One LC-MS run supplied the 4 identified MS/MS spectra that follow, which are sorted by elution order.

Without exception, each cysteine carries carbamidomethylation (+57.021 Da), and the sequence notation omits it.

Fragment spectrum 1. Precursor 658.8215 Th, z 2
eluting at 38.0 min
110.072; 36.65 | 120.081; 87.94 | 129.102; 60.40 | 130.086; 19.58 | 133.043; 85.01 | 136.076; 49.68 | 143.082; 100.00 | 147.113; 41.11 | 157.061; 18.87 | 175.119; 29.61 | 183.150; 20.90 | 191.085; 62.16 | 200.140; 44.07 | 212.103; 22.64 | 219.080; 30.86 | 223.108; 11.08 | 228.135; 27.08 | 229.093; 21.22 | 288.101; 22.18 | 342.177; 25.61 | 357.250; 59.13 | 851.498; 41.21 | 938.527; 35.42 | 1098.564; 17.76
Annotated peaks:
* 147.113 = y1+ +K
* 357.250 = y3+ +PI
* 851.498 = y8+
* 938.527 = y9+ +S
* 1098.564 = y10+ +C
* 219.080 = b2+ +SM
* 129.102 = y1-H2O+
* 130.086 = y1-NH3+
* 191.085 = a2+
* 133.043 = imm(C(cam))
Peptide call: SMCSPNSPVPIK
How sure: 90%
PTMs: only the fixed ones
Precursor error: +1.5 ppm
Matched intensity: 47%
Cleavages seen: 5 of 11
Protein match: Ig mu chain C region (IGHM, A0A3Q2H908)

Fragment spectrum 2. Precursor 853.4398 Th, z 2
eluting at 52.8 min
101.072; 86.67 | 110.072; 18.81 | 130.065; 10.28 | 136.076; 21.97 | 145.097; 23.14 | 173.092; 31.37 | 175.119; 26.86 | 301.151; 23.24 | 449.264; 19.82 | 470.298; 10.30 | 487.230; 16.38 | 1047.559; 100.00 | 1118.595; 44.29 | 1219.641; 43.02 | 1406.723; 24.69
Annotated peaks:
* 175.119 = y1+ +R
* 1047.559 = y9+
* 1118.595 = y10+ +A
* 1219.641 = y11+ +T
* 173.092 = b2+ +TA
* 301.151 = b3+ +Q
* 487.230 = b4+ +W
* 145.097 = a2+
* 101.072 = imm(Q)
* 136.076 = imm(Y)
Peptide call: TAQWTAPNVQLTGYR
How sure: 90%
PTMs: none
Precursor error: +3.9 ppm
Matched intensity: 83%
Cleavages seen: 6 of 14
Protein match: Fibronectin (FN1, Q28377)

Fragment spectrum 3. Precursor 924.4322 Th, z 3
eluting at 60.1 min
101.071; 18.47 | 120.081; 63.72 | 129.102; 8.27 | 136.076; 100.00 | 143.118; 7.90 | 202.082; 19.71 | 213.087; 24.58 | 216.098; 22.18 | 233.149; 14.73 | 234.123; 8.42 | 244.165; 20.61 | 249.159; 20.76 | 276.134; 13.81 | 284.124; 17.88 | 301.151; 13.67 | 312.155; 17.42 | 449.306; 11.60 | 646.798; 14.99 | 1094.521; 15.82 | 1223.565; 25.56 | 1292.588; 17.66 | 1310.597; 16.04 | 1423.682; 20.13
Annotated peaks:
* 233.149 = y2+ +IT
* 202.082 = b2+ +NS
* 301.151 = b3+ +V
* 1094.521 = b10+
* 1223.565 = b11+ +E
* 1310.597 = b12+ +S
* 1423.682 = b13+ +I
* 284.124 = b3-NH3+
* 1292.588 = b12-H2O+
* 646.798 = b12-H2O++
* 216.098 = SQ internal
* 276.134 = FQ internal
* 101.071 = imm(Q)
* 120.081 = imm(F)
* 136.076 = imm(Y)
Peptide call: NSVNELSHNVESISQSSSSNFQYIT
How sure: 90%
PTMs: none
Precursor error: +2.4 ppm
Matched intensity: 77%
Cleavages seen: 7 of 24
Protein match: Fibrinogen beta chain (FGB, F6PH38)

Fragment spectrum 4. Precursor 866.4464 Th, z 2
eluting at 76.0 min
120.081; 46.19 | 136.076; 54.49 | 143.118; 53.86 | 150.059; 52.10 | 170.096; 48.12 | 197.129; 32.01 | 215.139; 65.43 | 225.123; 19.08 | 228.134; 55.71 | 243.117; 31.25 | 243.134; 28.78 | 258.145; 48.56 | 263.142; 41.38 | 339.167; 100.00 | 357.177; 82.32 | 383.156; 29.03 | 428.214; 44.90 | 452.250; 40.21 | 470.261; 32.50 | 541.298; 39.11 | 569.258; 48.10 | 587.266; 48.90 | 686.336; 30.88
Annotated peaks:
* 150.059 = y1+ +M
* 263.142 = y2+ +L
* 243.134 = b2+ +EI
* 357.177 = b3+ +N
* 470.261 = b4+ +L
* 541.298 = b5+ +A
* 225.123 = b2-H2O+
* 339.167 = b3-H2O+
* 452.250 = b4-H2O+
* 215.139 = a2+
* 228.134 = IN internal
* 258.145 = SGL internal
* 587.266 = PDSTSV internal
Peptide call: EINLAPDSTSVVVSGLM
How sure: 90%
PTMs: none
Precursor error: +1.3 ppm
Matched intensity: 61%
Cleavages seen: 6 of 16
Protein match: Fibronectin (FN1, Q28377)

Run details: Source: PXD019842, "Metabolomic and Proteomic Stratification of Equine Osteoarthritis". Sampled organism(s): Equus caballus. Recorded for this sample: material: synovial fluid; extract: ProteoMiner depleted. Cleavage enzyme: trypsin. Acquired on Q Exactive.